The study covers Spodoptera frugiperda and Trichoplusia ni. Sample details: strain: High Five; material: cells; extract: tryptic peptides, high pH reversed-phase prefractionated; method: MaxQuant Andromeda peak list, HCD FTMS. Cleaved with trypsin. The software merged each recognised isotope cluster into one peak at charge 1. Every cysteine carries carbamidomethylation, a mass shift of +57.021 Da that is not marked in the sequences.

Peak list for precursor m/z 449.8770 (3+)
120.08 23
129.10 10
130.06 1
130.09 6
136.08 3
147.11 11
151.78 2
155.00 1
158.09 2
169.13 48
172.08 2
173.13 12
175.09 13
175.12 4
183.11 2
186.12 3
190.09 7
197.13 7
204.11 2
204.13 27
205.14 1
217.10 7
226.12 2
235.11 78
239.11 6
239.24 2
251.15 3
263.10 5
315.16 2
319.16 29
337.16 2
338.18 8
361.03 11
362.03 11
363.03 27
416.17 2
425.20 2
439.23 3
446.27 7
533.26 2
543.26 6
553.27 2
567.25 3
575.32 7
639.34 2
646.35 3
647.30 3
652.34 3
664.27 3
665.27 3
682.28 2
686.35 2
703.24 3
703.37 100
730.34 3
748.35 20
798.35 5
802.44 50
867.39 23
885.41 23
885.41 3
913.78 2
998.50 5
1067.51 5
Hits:
1) DFSLHTNVDN[Deamidated]GK (prob. 0.99)
Modified residues: deamidation on N10
Molecular formula: C57H86N16O22
Calculated monoisotopic mass: 1346.6103 Da
Precursor mass error: -0.8 ppm
Bond coverage: 9 of 11
Stretches of unproven order: D1-F2, V8-D9
Peak identities:
147.11  y1+
204.13  y2+
319.16  y3+
533.26  y5+
647.30  y6+
748.35  y7+
885.41  y8+
998.50  y9+
543.26  y10++
263.10  b2+
129.10  y1-H2O+
130.09  y1-NH3+
186.12  y2-H2O+
730.34  y7-H2O+
1067.51  y10-H2O+
235.11  a2+
239.11  HT internal
251.15  LH internal
338.18  SLH internal
439.23  SLHT internal
120.08  imm. F